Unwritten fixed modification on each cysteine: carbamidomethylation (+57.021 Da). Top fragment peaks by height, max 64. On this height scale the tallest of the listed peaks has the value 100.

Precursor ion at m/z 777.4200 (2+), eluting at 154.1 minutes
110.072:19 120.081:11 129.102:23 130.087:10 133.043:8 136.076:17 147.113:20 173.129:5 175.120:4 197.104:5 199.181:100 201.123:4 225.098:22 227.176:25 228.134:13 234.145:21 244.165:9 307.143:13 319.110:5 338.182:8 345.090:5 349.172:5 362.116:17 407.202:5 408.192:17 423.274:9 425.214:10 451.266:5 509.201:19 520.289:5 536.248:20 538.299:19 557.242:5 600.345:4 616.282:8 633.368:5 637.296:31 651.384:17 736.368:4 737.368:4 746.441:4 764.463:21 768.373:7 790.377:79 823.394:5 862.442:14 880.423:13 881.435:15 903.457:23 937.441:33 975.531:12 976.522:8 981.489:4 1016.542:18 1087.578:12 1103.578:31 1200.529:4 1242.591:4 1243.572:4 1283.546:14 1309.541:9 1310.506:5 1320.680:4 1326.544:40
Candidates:
#1 LLSHSLLPALCDSK, very high, 99%
PTMs: only the fixed ones; Error: -1.8 ppm; Residues the ladder does not order: S3-H4, P8-L10
Identified fragments: 199.181 a2, 790.377 y7, 1103.578 y10, 227.176 b2, 129.102 y1-18, 903.457 y8, 225.098 internal-SH, 764.463 b7, 234.145 y2, 147.113 y1, 509.201 y4, 110.072 imm. H, 538.299 b5, 1016.542 y9, 651.384 b6, 130.087 y1-17, 425.214 internal-LSHS, 423.274 a4, 133.043 imm. C(cam), 338.182 internal-LSH, 520.289 b5-18, 557.242 internal-PALCD, 633.368 b6-18, 349.172 y3, 173.129 internal-LS-28, 451.266 b4, 197.104 internal-SH-28, 1320.680 b12, 201.123 internal-LS

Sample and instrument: Origin (species): Homo sapiens. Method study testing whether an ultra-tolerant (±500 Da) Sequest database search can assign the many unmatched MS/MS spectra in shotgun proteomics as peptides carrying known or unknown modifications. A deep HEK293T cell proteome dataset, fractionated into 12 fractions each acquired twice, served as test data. Conditions of this sample: strain: HEK293T; material: cells; method: Q Exactive, data-dependent MS/MS. These are HCD spectra.